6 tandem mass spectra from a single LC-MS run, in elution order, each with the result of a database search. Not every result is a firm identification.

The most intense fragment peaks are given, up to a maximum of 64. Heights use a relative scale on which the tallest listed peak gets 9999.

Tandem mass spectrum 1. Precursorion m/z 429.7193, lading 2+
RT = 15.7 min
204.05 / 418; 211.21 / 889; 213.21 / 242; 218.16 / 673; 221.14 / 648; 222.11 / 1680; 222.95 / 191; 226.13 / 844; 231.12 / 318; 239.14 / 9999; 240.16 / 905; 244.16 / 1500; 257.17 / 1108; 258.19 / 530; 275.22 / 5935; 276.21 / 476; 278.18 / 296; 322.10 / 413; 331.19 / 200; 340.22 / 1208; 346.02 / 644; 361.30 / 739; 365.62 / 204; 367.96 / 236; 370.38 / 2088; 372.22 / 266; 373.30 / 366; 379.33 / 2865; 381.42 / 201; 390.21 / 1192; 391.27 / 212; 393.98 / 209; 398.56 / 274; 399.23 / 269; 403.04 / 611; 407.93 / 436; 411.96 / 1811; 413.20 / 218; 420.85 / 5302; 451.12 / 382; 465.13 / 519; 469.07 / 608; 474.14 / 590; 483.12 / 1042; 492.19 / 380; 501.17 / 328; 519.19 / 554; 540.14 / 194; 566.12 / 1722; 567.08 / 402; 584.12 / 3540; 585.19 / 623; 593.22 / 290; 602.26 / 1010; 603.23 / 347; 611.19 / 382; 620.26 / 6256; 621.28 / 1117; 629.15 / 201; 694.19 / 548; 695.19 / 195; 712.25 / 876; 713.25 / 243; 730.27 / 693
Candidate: THTEDKK (confident, 99%)
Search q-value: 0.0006
Protein match: ATP-dependent Clp protease proteolytic subunit (clpP, P80244)
Location: 191-197
Precursor neutral mass: 857.424 Da
Specificity: one end was not made by the enzyme
Order not fixed by the main ion series: none
Fragment assignments:
204.05 / 418 unassigned; 211.21 / 889 a2; 213.21 / 242 unassigned; 218.16 / 673 unassigned; 221.14 / 648 b2-18; 222.11 / 1680 b2-17; 222.95 / 191 unassigned; 226.13 / 844 unassigned; 231.12 / 318 unassigned; 239.14 / 9999 b2; 240.16 / 905 unassigned; 244.16 / 1500 unassigned; 257.17 / 1108 y2-18; 258.19 / 530 unassigned; 275.22 / 5935 y2; 276.21 / 476 unassigned; 278.18 / 296 unassigned; 322.10 / 413 b3-18; 331.19 / 200 unassigned; 340.22 / 1208 b3; 346.02 / 644 unassigned; 361.30 / 739 unassigned; 365.62 / 204 unassigned; 367.96 / 236 unassigned; 370.38 / 2088 unassigned; 372.22 / 266 y3-18; 373.30 / 366 unassigned; 379.33 / 2865 y6^2; 381.42 / 201 unassigned; 390.21 / 1192 y3; 391.27 / 212 y3 iso1; 393.98 / 209 unassigned; 398.56 / 274 unassigned; 399.23 / 269 unassigned; 403.04 / 611 unassigned; 407.93 / 436 unassigned; 411.96 / 1811 unassigned; 413.20 / 218 unassigned; 420.85 / 5302 precursor-18^2; 451.12 / 382 b4-18; 465.13 / 519 unassigned; 469.07 / 608 unassigned; 474.14 / 590 unassigned; 483.12 / 1042 unassigned; 492.19 / 380 unassigned; 501.17 / 328 unassigned; 519.19 / 554 y4; 540.14 / 194 unassigned; 566.12 / 1722 b5-18; 567.08 / 402 b5-18 iso1; 584.12 / 3540 b5; 585.19 / 623 b5 iso1; 593.22 / 290 unassigned; 602.26 / 1010 y5-18; 603.23 / 347 unassigned; 611.19 / 382 unassigned; 620.26 / 6256 y5; 621.28 / 1117 y5 iso1; 629.15 / 201 unassigned; 694.19 / 548 unassigned; 695.19 / 195 unassigned; 712.25 / 876 b6; 713.25 / 243 b6 iso1; 730.27 / 693 unassigned

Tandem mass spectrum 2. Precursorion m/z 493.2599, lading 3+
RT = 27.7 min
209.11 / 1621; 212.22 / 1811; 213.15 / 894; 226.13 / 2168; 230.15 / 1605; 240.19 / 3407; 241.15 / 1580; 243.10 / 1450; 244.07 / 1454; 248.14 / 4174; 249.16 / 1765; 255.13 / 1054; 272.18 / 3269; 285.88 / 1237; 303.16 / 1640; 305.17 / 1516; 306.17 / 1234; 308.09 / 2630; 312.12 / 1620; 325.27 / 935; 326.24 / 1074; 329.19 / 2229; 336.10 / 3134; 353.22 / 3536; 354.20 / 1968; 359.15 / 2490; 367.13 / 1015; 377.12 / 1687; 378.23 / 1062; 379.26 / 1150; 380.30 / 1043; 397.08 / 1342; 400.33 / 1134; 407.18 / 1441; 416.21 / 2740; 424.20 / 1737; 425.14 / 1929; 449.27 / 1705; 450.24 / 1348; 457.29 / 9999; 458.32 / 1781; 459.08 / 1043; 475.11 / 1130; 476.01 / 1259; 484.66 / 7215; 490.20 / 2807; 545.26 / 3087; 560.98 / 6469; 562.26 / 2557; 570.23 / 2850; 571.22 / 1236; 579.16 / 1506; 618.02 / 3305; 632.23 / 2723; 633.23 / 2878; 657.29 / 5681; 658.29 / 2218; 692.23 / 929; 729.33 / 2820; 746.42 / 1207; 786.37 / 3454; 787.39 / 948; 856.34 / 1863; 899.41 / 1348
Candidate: DKN(deam)GYLESLGKPR (probable, 95%)
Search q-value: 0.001
Protein match: Flotillin-like protein FloT (floT, O32076)
Location: 191-203
Precursor neutral mass: 1476.758 Da
Order not fixed by the main ion series: D1-K2, P12-R13
Fragment assignments:
209.11 / 1621 unassigned; 212.22 / 1811 unassigned; 213.15 / 894 unassigned; 226.13 / 2168 b2-18; 230.15 / 1605 unassigned; 240.19 / 3407 unassigned; 241.15 / 1580 unassigned; 243.10 / 1450 unassigned; 244.07 / 1454 b2; 248.14 / 4174 unassigned; 249.16 / 1765 unassigned; 255.13 / 1054 y2-17; 272.18 / 3269 y2; 285.88 / 1237 y5^2; 303.16 / 1640 unassigned; 305.17 / 1516 unassigned; 306.17 / 1234 unassigned; 308.09 / 2630 unassigned; 312.12 / 1620 unassigned; 325.27 / 935 unassigned; 326.24 / 1074 unassigned; 329.19 / 2229 y6^2; 336.10 / 3134 unassigned; 353.22 / 3536 unassigned; 354.20 / 1968 unassigned; 359.15 / 2490 b3; 367.13 / 1015 unassigned; 377.12 / 1687 unassigned; 378.23 / 1062 unassigned; 379.26 / 1150 unassigned; 380.30 / 1043 unassigned; 397.08 / 1342 unassigned; 400.33 / 1134 y3; 407.18 / 1441 unassigned; 416.21 / 2740 b4; 424.20 / 1737 unassigned; 425.14 / 1929 unassigned; 449.27 / 1705 unassigned; 450.24 / 1348 unassigned; 457.29 / 9999 y4; 458.32 / 1781 y4 iso1; 459.08 / 1043 unassigned; 475.11 / 1130 unassigned; 476.01 / 1259 unassigned; 484.66 / 7215 unassigned; 490.20 / 2807 unassigned; 545.26 / 3087 unassigned; 560.98 / 6469 unassigned; 562.26 / 2557 b5-17; 570.23 / 2850 y5; 571.22 / 1236 y5 iso1; 579.16 / 1506 b5; 618.02 / 3305 y11^2; 632.23 / 2723 unassigned; 633.23 / 2878 unassigned; 657.29 / 5681 y6; 658.29 / 2218 y6 iso1; 692.23 / 929 b6; 729.33 / 2820 unassigned; 746.42 / 1207 unassigned; 786.37 / 3454 y7; 787.39 / 948 y7 iso1; 856.34 / 1863 unassigned; 899.41 / 1348 unassigned

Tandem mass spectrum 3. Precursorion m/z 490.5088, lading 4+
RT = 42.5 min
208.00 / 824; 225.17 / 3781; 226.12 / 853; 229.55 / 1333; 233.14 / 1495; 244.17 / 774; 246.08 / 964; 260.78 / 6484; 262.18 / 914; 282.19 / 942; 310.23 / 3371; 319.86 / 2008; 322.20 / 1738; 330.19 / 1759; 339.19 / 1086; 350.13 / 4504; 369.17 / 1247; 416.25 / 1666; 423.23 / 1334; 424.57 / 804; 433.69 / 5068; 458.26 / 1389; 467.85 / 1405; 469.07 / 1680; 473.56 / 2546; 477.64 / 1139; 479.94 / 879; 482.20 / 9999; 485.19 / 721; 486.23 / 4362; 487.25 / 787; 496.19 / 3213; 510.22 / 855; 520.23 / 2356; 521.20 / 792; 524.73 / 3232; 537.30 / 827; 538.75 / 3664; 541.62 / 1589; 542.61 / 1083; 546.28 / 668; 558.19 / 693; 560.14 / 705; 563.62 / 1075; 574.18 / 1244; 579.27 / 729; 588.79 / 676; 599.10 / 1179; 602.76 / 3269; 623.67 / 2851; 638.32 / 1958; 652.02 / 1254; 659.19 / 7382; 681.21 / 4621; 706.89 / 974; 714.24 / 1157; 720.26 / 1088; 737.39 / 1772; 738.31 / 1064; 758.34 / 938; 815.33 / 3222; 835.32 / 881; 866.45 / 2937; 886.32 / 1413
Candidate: SHGGFLDYLK(but)NHPYLK (probable, 85%)
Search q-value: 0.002
Protein match: 5-methyltetrahydropteroyltriglutamate--homocysteine methyltransferase (metE, P80877)
Location: 673-688
Precursor neutral mass: 1958.006 Da
Order not fixed by the main ion series: S1-H2, Y8-L9, K10-N11, Y14-K16
Fragment assignments:
208.00 / 824 unassigned; 225.17 / 3781 b2; 226.12 / 853 unassigned; 229.55 / 1333 unassigned; 233.14 / 1495 unassigned; 244.17 / 774 unassigned; 246.08 / 964 unassigned; 260.78 / 6484 y4^2; 262.18 / 914 unassigned; 282.19 / 942 b3; 310.23 / 3371 unassigned; 319.86 / 2008 unassigned; 322.20 / 1738 unassigned; 330.19 / 1759 unassigned; 339.19 / 1086 b4; 350.13 / 4504 unassigned; 369.17 / 1247 unassigned; 416.25 / 1666 unassigned; 423.23 / 1334 y3; 424.57 / 804 unassigned; 433.69 / 5068 unassigned; 458.26 / 1389 unassigned; 467.85 / 1405 unassigned; 469.07 / 1680 unassigned; 473.56 / 2546 unassigned; 477.64 / 1139 unassigned; 479.94 / 879 unassigned; 482.20 / 9999 unassigned; 485.19 / 721 y7^2; 486.23 / 4362 unassigned; 487.25 / 787 unassigned; 496.19 / 3213 b9^2; 510.22 / 855 unassigned; 520.23 / 2356 y4; 521.20 / 792 y4 iso1; 524.73 / 3232 unassigned; 537.30 / 827 unassigned; 538.75 / 3664 unassigned; 541.62 / 1589 unassigned; 542.61 / 1083 unassigned; 546.28 / 668 unassigned; 558.19 / 693 unassigned; 560.14 / 705 y13^3; 563.62 / 1075 unassigned; 574.18 / 1244 unassigned; 579.27 / 729 y14^3; 588.79 / 676 unassigned; 599.10 / 1179 unassigned; 602.76 / 3269 unassigned; 623.67 / 2851 y9^2; 638.32 / 1958 unassigned; 652.02 / 1254 b11^2; 659.19 / 7382 unassigned; 681.21 / 4621 y10^2; 706.89 / 974 unassigned; 714.24 / 1157 b7; 720.26 / 1088 b12^2; 737.39 / 1772 y11^2; 738.31 / 1064 unassigned; 758.34 / 938 unassigned; 815.33 / 3222 unassigned; 835.32 / 881 unassigned; 866.45 / 2937 unassigned; 886.32 / 1413 unassigned

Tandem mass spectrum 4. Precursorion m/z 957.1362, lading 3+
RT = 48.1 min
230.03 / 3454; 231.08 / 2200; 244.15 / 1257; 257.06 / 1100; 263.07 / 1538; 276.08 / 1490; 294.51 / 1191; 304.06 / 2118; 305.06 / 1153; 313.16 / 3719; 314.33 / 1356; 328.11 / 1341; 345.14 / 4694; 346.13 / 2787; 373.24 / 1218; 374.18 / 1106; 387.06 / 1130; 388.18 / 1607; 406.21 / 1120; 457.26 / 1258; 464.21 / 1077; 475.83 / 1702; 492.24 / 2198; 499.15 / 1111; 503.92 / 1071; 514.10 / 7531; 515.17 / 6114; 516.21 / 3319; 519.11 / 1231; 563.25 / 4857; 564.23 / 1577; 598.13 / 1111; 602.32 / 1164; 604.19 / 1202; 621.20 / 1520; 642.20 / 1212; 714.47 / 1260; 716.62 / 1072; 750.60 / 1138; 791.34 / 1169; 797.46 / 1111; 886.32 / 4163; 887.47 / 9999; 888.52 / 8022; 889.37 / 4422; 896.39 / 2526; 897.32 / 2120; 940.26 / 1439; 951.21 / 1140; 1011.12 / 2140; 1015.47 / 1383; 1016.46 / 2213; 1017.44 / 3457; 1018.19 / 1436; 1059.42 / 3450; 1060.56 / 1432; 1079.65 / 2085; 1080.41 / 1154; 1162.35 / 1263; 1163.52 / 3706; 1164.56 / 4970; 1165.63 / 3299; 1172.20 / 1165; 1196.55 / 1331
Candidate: QAIITAIHHMEENPSHYAFDLQFR at M+1 (likely, 75%)
Precursor neutral mass: 2868.387 Da (M+1 peak)
Fragment assignments:
230.03 / 3454 unassigned; 231.08 / 2200 unassigned; 244.15 / 1257 unassigned; 257.06 / 1100 unassigned; 263.07 / 1538 unassigned; 276.08 / 1490 unassigned; 294.51 / 1191 unassigned; 304.06 / 2118 y2-18; 305.06 / 1153 unassigned; 313.16 / 3719 b3; 314.33 / 1356 unassigned; 328.11 / 1341 unassigned; 345.14 / 4694 unassigned; 346.13 / 2787 unassigned; 373.24 / 1218 unassigned; 374.18 / 1106 unassigned; 387.06 / 1130 unassigned; 388.18 / 1607 unassigned; 406.21 / 1120 unassigned; 457.26 / 1258 unassigned; 464.21 / 1077 unassigned; 475.83 / 1702 unassigned; 492.24 / 2198 unassigned; 499.15 / 1111 y12^3 or a5; 503.92 / 1071 unassigned; 514.10 / 7531 unassigned; 515.17 / 6114 unassigned; 516.21 / 3319 unassigned; 519.11 / 1231 unassigned; 563.25 / 4857 y4; 564.23 / 1577 y4 iso1; 598.13 / 1111 unassigned; 602.32 / 1164 unassigned; 604.19 / 1202 b16^3; 621.20 / 1520 unassigned; 642.20 / 1212 unassigned; 714.47 / 1260 unassigned; 716.62 / 1072 unassigned; 750.60 / 1138 unassigned; 791.34 / 1169 unassigned; 797.46 / 1111 unassigned; 886.32 / 4163 unassigned; 887.47 / 9999 unassigned; 888.52 / 8022 unassigned; 889.37 / 4422 unassigned; 896.39 / 2526 y7; 897.32 / 2120 unassigned; 940.26 / 1439 unassigned; 951.21 / 1140 unassigned; 1011.12 / 2140 y16^2; 1015.47 / 1383 unassigned; 1016.46 / 2213 unassigned; 1017.44 / 3457 unassigned; 1018.19 / 1436 unassigned; 1059.42 / 3450 y8; 1060.56 / 1432 y8 iso1; 1079.65 / 2085 y17^2; 1080.41 / 1154 unassigned; 1162.35 / 1263 unassigned; 1163.52 / 3706 unassigned; 1164.56 / 4970 unassigned; 1165.63 / 3299 unassigned; 1172.20 / 1165 unassigned; 1196.55 / 1331 y9

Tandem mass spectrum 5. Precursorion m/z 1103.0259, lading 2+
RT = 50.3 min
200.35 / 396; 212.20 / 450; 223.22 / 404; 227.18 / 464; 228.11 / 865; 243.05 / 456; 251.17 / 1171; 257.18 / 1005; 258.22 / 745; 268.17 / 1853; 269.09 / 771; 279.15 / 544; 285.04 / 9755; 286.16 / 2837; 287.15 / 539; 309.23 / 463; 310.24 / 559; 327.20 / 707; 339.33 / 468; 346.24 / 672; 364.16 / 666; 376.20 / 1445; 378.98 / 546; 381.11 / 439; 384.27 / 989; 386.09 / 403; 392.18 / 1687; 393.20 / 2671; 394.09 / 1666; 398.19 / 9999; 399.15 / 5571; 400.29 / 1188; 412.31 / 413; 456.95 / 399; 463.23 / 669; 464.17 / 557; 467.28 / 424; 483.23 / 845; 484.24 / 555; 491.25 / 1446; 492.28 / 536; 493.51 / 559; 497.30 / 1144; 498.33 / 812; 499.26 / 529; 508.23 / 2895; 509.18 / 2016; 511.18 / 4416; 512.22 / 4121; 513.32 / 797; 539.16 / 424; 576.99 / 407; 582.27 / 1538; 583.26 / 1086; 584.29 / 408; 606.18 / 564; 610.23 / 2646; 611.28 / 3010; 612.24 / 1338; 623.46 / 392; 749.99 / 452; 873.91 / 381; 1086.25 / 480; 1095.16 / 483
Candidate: FHLLVPYGYGNAYSN(deam)DAFR (likely, 75%); or FHLLVPYGYGN(deam)AYSNDAFR (unlikely, 10%)
Protein match: Uncharacterized protein YybN (yybN, P37490)
Location: 37-55
Precursor neutral mass: 2204.037 Da
Fragment assignments for the leading candidate:
200.35 / 396 unassigned; 212.20 / 450 unassigned; 223.22 / 404 unassigned; 227.18 / 464 unassigned; 228.11 / 865 unassigned; 243.05 / 456 unassigned; 251.17 / 1171 unassigned; 257.18 / 1005 a2; 258.22 / 745 unassigned; 268.17 / 1853 unassigned; 269.09 / 771 unassigned; 279.15 / 544 unassigned; 285.04 / 9755 b2; 286.16 / 2837 unassigned; 287.15 / 539 unassigned; 309.23 / 463 unassigned; 310.24 / 559 unassigned; 327.20 / 707 unassigned; 339.33 / 468 unassigned; 346.24 / 672 unassigned; 364.16 / 666 unassigned; 376.20 / 1445 y3-17; 378.98 / 546 unassigned; 381.11 / 439 unassigned; 384.27 / 989 unassigned; 386.09 / 403 unassigned; 392.18 / 1687 unassigned; 393.20 / 2671 y3; 394.09 / 1666 unassigned; 398.19 / 9999 b3; 399.15 / 5571 unassigned; 400.29 / 1188 unassigned; 412.31 / 413 unassigned; 456.95 / 399 unassigned; 463.23 / 669 unassigned; 464.17 / 557 unassigned; 467.28 / 424 unassigned; 483.23 / 845 a4; 484.24 / 555 unassigned; 491.25 / 1446 y4-17; 492.28 / 536 y4-17 iso1; 493.51 / 559 unassigned; 497.30 / 1144 unassigned; 498.33 / 812 unassigned; 499.26 / 529 unassigned; 508.23 / 2895 y4; 509.18 / 2016 unassigned; 511.18 / 4416 b4; 512.22 / 4121 unassigned; 513.32 / 797 unassigned; 539.16 / 424 unassigned; 576.99 / 407 unassigned; 582.27 / 1538 a5; 583.26 / 1086 unassigned; 584.29 / 408 unassigned; 606.18 / 564 y5-17; 610.23 / 2646 b5; 611.28 / 3010 unassigned; 612.24 / 1338 unassigned; 623.46 / 392 unassigned; 749.99 / 452 unassigned; 873.91 / 381 unassigned; 1086.25 / 480 unassigned; 1095.16 / 483 unassigned

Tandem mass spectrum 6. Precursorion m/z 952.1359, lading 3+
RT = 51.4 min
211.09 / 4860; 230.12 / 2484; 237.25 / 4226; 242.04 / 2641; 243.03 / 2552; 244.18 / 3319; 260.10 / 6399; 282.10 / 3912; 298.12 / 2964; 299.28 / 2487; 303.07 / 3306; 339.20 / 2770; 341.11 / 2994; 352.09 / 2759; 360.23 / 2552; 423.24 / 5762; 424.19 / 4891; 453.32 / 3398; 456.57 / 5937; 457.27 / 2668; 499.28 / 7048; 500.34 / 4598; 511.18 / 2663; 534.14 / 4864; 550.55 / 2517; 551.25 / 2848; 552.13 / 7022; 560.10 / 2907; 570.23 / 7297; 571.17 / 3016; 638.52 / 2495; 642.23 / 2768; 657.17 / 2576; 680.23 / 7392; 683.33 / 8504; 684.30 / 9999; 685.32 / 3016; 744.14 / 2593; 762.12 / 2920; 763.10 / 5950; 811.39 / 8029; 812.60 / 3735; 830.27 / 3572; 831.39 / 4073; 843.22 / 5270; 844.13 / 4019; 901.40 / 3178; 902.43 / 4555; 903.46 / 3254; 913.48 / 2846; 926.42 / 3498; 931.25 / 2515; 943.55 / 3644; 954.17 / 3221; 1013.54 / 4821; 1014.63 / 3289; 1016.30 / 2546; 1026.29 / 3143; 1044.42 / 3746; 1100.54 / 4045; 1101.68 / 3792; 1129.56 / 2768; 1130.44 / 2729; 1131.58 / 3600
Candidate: HVDTVQYSLGSGSPLAGGDSN(deam)GALFYIK (probable, 85%)
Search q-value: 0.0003
Protein match: Swarming motility protein SwrC (swrC, O31501)
Location: 624-651
Precursor neutral mass: 2853.386 Da
Order not fixed by the main ion series: H1-V2, S8-G10, S11-D19, G22-A23, I27-K28
Fragment assignments:
211.09 / 4860 unassigned; 230.12 / 2484 unassigned; 237.25 / 4226 b2; 242.04 / 2641 y2-18; 243.03 / 2552 unassigned; 244.18 / 3319 unassigned; 260.10 / 6399 y2; 282.10 / 3912 unassigned; 298.12 / 2964 unassigned; 299.28 / 2487 unassigned; 303.07 / 3306 unassigned; 339.20 / 2770 unassigned; 341.11 / 2994 b6^2; 352.09 / 2759 b3; 360.23 / 2552 unassigned; 423.24 / 5762 y3; 424.19 / 4891 unassigned; 453.32 / 3398 b4; 456.57 / 5937 unassigned; 457.27 / 2668 unassigned; 499.28 / 7048 unassigned; 500.34 / 4598 unassigned; 511.18 / 2663 unassigned; 534.14 / 4864 unassigned; 550.55 / 2517 b10^2; 551.25 / 2848 unassigned; 552.13 / 7022 b5; 560.10 / 2907 unassigned; 570.23 / 7297 y4; 571.17 / 3016 y4 iso1; 638.52 / 2495 unassigned; 642.23 / 2768 unassigned; 657.17 / 2576 y13^2 or b13-18^2; 680.23 / 7392 b6; 683.33 / 8504 y5; 684.30 / 9999 unassigned; 685.32 / 3016 unassigned; 744.14 / 2593 unassigned; 762.12 / 2920 y15^2 or b15-18^2; 763.10 / 5950 unassigned; 811.39 / 8029 y7; 812.60 / 3735 unassigned; 830.27 / 3572 unassigned; 831.39 / 4073 unassigned; 843.22 / 5270 b7; 844.13 / 4019 unassigned; 901.40 / 3178 unassigned; 902.43 / 4555 unassigned; 903.46 / 3254 unassigned; 913.48 / 2846 unassigned; 926.42 / 3498 y8; 931.25 / 2515 unassigned; 943.55 / 3644 unassigned; 954.17 / 3221 unassigned; 1013.54 / 4821 y9; 1014.63 / 3289 y9 iso1; 1016.30 / 2546 unassigned; 1026.29 / 3143 unassigned; 1044.42 / 3746 unassigned; 1100.54 / 4045 b10; 1101.68 / 3792 unassigned; 1129.56 / 2768 unassigned; 1130.44 / 2729 unassigned; 1131.58 / 3600 unassigned

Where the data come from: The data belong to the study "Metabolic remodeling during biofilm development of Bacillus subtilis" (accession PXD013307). Sample origin: Bacillus subtilis subsp. subtilis NCIB 3610 = ATCC 6051 = DSM 10. Protein digestion was performed with trypsin. The technique used to fragment the peptides was HCD. Fragment tolerance: 0.5 m/z.